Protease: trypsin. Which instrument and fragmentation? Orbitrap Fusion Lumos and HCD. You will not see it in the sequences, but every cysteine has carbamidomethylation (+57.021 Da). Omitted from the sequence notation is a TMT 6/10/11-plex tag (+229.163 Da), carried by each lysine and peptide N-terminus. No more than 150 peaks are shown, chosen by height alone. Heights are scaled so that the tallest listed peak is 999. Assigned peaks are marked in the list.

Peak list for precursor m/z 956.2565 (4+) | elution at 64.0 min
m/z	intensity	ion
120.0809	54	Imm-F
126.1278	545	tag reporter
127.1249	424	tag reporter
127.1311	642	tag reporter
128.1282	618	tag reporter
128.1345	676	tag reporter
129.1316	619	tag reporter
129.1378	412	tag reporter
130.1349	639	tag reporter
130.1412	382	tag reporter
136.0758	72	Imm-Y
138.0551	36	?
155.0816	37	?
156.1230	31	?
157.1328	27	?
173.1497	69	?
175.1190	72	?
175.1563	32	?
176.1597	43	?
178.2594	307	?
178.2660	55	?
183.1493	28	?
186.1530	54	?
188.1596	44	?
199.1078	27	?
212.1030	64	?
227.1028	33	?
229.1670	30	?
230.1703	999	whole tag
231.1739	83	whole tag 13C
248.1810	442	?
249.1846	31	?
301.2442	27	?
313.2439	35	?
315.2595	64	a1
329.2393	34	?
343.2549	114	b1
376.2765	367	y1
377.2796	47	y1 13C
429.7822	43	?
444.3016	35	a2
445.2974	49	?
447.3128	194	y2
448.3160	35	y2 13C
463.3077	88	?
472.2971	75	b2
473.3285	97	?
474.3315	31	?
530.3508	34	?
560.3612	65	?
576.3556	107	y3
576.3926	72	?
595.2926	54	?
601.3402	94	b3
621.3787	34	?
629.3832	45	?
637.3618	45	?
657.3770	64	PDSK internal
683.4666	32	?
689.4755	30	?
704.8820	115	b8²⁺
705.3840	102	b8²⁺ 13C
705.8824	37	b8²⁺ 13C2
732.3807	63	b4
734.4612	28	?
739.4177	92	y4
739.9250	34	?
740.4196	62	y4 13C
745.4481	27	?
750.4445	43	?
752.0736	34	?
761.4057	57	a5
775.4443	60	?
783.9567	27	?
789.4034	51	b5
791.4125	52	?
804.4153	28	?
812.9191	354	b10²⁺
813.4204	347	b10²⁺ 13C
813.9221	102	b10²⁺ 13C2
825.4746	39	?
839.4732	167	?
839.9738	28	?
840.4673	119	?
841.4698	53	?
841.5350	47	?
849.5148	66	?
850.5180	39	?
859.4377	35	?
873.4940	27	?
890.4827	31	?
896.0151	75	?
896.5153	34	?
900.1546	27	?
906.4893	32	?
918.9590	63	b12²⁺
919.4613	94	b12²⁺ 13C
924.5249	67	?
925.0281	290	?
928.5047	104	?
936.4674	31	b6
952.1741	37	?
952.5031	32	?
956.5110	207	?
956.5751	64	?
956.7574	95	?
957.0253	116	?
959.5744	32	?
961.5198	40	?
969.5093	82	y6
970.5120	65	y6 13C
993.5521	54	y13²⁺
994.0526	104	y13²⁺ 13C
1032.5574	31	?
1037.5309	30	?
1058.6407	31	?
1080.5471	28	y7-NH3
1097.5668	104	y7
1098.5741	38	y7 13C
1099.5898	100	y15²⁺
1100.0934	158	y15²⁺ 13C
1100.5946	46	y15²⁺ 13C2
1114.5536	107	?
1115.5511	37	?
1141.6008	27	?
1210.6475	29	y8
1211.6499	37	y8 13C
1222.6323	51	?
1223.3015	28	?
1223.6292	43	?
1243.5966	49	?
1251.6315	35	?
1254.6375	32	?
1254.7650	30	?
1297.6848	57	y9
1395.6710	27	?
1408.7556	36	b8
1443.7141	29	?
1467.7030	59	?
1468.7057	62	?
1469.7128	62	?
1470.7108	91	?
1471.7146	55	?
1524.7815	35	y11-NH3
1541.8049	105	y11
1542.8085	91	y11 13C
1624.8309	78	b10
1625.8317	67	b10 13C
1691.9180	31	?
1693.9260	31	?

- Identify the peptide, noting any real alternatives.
  1. LEEMGFKDTDPDSKPFSLQETYEAK, probability 0.99

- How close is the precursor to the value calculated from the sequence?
  Calculated m/z: 956.2546; error: +2.0 ppm.